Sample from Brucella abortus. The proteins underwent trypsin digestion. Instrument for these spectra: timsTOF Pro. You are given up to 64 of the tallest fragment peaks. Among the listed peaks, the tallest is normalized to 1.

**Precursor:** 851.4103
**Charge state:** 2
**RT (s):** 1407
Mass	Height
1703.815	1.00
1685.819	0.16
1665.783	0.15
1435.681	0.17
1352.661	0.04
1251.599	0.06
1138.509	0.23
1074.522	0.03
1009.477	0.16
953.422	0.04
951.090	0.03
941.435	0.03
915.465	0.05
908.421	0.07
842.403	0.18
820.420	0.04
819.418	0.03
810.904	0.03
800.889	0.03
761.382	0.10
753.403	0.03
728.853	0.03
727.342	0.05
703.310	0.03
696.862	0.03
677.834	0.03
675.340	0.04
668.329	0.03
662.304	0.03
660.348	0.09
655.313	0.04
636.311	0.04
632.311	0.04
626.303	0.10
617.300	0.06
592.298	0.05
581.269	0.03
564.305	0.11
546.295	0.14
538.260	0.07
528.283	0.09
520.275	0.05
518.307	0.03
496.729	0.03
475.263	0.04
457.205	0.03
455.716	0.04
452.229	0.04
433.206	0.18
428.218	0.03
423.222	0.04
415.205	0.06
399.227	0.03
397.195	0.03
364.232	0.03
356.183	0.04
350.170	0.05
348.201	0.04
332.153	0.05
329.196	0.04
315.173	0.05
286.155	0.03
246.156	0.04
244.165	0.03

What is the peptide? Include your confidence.
TFTTIETM(ox)TNAQTAR (prob. 99%)

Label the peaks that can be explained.
246.156: y2+ | 329.196: y3-H2O+ | 350.170: b3+ | 433.206: b4-H2O+ | 475.263: y4+ | 496.729: y9-NH3++ | 528.283: y5-H2O+ | 546.295: y5+ | 564.305: b5+ | 617.300: y11-H2O++ | 626.303: y11++ | 660.348: y6+ | 675.340: b6-H2O+ | 727.342: y13++ | 761.382: y7+ | 800.889: y14++ | 842.403: precursor-H2O++ | 908.421: y8+ | 941.435: b8+ | 1009.477: y9+ | 1074.522: y10-CH4SO+ | 1138.509: y10+ | 1251.599: y11+ | 1352.661: y12+ | 1435.681: y13-H2O+

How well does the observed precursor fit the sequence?
By calculation the m/z is 851.4093, which means an error of +1.2 ppm.

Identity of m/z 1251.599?
The annotation at m/z 1251.599 is y11+, which stands for the last 11 residues (IETMTNAQTAR), charge 1+.